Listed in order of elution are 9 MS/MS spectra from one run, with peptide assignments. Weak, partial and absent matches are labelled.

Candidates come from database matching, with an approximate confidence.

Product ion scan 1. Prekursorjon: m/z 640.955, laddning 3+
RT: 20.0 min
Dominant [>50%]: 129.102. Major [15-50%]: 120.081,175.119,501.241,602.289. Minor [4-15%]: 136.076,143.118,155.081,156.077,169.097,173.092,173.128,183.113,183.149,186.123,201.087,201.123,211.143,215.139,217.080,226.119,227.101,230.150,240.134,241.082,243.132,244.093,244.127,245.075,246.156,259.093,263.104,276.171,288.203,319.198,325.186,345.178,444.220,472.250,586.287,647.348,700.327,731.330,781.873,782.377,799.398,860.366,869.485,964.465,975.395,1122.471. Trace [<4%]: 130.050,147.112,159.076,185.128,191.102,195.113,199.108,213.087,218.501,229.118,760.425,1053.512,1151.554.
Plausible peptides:
- VNKDGDAVFDEETGPGDR, 99%
What each peak is: 120.081 -> imm. F; 175.119 -> y1; 186.123 -> a2; 244.093 -> int. GDA; 325.186 -> b3-NH3; 444.220 -> y4; 501.241 -> y5; 602.289 -> y6; 700.327 -> b7; 731.330 -> y7; 782.377 -> b8-NH3; 799.398 -> b8; 860.366 -> y8; 975.395 -> y9; 1122.471 -> y10

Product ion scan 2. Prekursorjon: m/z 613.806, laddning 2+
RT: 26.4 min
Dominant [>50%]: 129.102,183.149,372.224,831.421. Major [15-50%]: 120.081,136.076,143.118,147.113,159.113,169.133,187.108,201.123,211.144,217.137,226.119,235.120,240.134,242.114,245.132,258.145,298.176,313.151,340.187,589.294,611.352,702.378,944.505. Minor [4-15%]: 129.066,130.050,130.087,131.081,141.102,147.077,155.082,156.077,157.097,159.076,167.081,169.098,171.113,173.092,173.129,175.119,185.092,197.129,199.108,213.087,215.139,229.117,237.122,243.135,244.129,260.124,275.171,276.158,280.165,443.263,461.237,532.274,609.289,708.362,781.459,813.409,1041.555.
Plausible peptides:
- VSGFQVTTMEK, 85%
What each peak is: 120.081 -> imm. F; 129.102 -> y1-H2O; 130.087 -> y1-NH3; 147.113 -> y1; 159.113 -> a2; 169.098 -> b2-H2O; 187.108 -> b2; 226.119 -> b3-H2O; 244.129 -> b3; 258.145 -> y2-H2O; 276.158 -> y2; 609.289 -> y5; 708.362 -> y6

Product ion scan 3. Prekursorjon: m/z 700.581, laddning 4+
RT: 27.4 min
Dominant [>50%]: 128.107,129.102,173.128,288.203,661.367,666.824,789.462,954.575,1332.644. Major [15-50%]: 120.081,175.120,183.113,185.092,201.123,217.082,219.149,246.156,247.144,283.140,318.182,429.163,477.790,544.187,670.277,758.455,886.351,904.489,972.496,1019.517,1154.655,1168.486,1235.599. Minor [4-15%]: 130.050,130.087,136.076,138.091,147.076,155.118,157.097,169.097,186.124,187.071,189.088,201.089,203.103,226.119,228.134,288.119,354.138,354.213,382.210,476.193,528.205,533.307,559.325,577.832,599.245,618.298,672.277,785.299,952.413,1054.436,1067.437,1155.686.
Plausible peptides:
- VTTDAASSHTDPANVPSEDDKPFEIR, 90%
What each peak is: 120.081 -> imm. F; 157.097 -> int. PS-CO; 169.097 -> int. PA; 173.128 -> a2; 175.120 -> y1; 183.113 -> b2-H2O; 185.092 -> int. PS; 187.071 -> int. DA; 189.088 -> int. TD-CO; 201.123 -> b2; 203.103 -> int. TT; 217.082 -> int. TD; 283.140 -> int. PAN; 288.119 -> int. TDA; 288.203 -> y2; 354.138 -> int. HTD; 382.210 -> int. PANV; 429.163 -> int. PSED; 544.187 -> int. PSEDD; 618.298 -> y10²⁺; 661.367 -> y5; 666.824 -> y11²⁺; 789.462 -> y6; 904.489 -> y7; 1019.517 -> y8; 1235.599 -> y10; 1332.644 -> y11

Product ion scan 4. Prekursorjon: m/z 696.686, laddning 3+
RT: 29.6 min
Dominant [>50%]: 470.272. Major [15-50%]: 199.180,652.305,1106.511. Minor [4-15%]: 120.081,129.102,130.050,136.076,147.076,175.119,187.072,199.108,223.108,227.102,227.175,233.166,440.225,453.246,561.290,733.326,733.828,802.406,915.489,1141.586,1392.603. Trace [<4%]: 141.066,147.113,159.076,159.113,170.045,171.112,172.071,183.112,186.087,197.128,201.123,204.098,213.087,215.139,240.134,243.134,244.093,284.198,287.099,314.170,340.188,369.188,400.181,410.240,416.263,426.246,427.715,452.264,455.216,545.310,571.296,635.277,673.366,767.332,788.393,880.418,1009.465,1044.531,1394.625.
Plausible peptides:
- LLGNDPELDPDRPADPPTR, 75%
What each peak is: 175.119 -> y1; 199.180 -> a2; 227.175 -> b2; 284.198 -> b3; 287.099 -> int. GND; 340.188 -> int. PEL; 369.188 -> int. PDR; 400.181 -> int. LGND; 440.225 -> int. DRPA; 452.264 -> y4-H2O; 453.246 -> y4-NH3; 455.216 -> int. DPEL; 470.272 -> y4; 561.290 -> y10²⁺; 652.305 -> int. PDRPAD; 788.393 -> y14²⁺

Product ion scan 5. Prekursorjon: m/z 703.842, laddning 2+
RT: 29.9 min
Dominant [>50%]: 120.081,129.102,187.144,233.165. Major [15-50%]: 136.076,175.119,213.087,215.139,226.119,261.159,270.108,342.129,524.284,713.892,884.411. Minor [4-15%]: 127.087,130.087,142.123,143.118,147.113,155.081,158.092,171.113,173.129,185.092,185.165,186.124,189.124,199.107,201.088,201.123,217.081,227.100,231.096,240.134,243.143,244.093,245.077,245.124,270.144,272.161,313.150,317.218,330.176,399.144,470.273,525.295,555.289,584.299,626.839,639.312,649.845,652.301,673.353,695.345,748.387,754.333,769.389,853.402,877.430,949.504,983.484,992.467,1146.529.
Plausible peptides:
- LFGPDETESNKLG, 80%
What each peak is: 120.081 -> imm. F; 171.113 -> y2-H2O; 189.124 -> y2; 233.165 -> a2; 261.159 -> b2; 270.108 -> int. GPD; 317.218 -> y3; 330.176 -> int. SNK; 342.129 -> int. PDE; 748.387 -> y7; 877.430 -> y8; 992.467 -> y9; 1146.529 -> y11

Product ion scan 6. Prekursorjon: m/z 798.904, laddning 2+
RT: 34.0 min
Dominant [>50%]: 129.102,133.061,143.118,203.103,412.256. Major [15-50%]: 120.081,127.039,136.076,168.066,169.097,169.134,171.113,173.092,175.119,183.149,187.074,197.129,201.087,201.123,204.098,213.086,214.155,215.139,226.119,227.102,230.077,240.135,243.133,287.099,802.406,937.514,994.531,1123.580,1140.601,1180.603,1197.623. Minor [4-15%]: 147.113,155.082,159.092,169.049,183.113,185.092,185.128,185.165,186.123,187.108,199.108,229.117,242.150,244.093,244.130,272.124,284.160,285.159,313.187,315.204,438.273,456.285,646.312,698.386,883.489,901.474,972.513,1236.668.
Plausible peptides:
- AVNDGPAAVREALEAN, 99%
What each peak is: 133.061 -> y1; 143.118 -> a2; 171.113 -> b2; 187.074 -> y2-NH3; 204.098 -> y2; 226.119 -> int. GPA; 240.135 -> int. PAA; 242.150 -> int. AAV; 285.159 -> b3; 287.099 -> int. NDG; 802.406 -> y7; 901.474 -> y8; 972.513 -> y9; 1123.580 -> y11-NH3; 1140.601 -> y11; 1180.603 -> y12-NH3; 1197.623 -> y12

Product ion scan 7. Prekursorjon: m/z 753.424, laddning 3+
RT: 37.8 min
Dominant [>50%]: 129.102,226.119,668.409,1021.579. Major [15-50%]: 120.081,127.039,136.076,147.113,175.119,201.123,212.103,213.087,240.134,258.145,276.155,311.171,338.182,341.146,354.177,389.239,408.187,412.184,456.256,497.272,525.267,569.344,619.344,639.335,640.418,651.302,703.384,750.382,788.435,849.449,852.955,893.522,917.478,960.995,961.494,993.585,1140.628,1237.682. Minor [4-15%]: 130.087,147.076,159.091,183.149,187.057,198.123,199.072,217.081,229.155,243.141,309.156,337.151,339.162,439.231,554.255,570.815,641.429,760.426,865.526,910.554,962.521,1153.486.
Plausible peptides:
- AIDRIVPQQPPNGGLDVVIEK, 90%
What each peak is: 129.102 -> y1-H2O; 130.087 -> y1-NH3; 147.113 -> y1; 258.145 -> y2-H2O; 276.155 -> y2; 309.156 -> int. PPN; 354.177 -> int. PQQ; 389.239 -> y3; 439.231 -> b4-NH3; 456.256 -> b4; 554.255 -> int. PNGGLD; 569.344 -> b5; 570.815 -> y11²⁺; 619.344 -> y12²⁺; 640.418 -> a6; 668.409 -> b6; 865.526 -> a8; 893.522 -> b8; 993.585 -> a9; 1021.579 -> b9; 1140.628 -> y11; 1237.682 -> y12

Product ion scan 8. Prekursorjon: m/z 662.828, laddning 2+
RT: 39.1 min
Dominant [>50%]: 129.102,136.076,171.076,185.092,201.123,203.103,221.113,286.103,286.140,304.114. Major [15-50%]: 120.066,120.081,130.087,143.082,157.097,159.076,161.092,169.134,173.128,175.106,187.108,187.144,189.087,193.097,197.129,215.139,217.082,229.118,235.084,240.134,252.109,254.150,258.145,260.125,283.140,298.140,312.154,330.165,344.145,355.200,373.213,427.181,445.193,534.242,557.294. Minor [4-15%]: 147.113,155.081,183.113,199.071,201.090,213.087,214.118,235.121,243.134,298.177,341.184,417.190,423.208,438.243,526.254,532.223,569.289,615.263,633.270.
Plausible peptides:
- STDLDTVGTLTTT, 99%
What each peak is: 120.066 -> y1; 161.092 -> a2; 171.076 -> b2-H2O; 189.087 -> b2; 203.103 -> y2-H2O; 221.113 -> y2; 240.134 -> int. TVG-H2O; 258.145 -> int. TVG; 286.103 -> b3-H2O; 304.114 -> b3; 312.154 -> int. TDL-H2O; 330.165 -> int. TDL; 344.145 -> int. DLD; 417.190 -> b4; 445.193 -> int. TDLD; 532.223 -> b5; 615.263 -> b6-H2O; 633.270 -> b6

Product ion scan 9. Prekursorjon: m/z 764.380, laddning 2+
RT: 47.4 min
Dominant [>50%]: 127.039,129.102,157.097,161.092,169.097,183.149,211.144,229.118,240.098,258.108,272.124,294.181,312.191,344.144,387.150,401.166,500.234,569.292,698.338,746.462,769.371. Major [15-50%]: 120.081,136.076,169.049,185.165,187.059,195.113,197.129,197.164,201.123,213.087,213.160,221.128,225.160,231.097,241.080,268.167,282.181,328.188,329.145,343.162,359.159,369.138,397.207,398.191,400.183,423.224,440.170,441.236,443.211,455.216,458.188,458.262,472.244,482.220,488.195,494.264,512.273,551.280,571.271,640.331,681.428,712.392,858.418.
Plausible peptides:
- GVDDLVAPLTEQEAA, 75%
What each peak is: 129.102 -> a2; 157.097 -> b2; 161.092 -> y2; 268.167 -> int. VAP; 272.124 -> b3; 282.181 -> int. APL; 294.181 -> int. PLT-H2O; 312.191 -> int. PLT; 328.188 -> int. DLV; 329.145 -> int. QEA; 344.144 -> int. DDL; 359.159 -> a4; 369.138 -> b4-H2O; 387.150 -> b4; 400.183 -> y4-H2O; 401.166 -> y4-NH3; 441.236 -> int. PLTE; 443.211 -> int. VDDL; 458.188 -> int. EQEA; 482.220 -> b5-H2O; 488.195 -> int. TEQE; 500.234 -> b5; 569.292 -> int. PLTEQ; 698.338 -> int. PLTEQE; 858.418 -> y8

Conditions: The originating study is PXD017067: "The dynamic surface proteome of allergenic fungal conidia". Sample conditions: organism: Alternaria alternata; material: resting conidia. The protease here was trypsin. Instrument of acquisition: Q Exactive.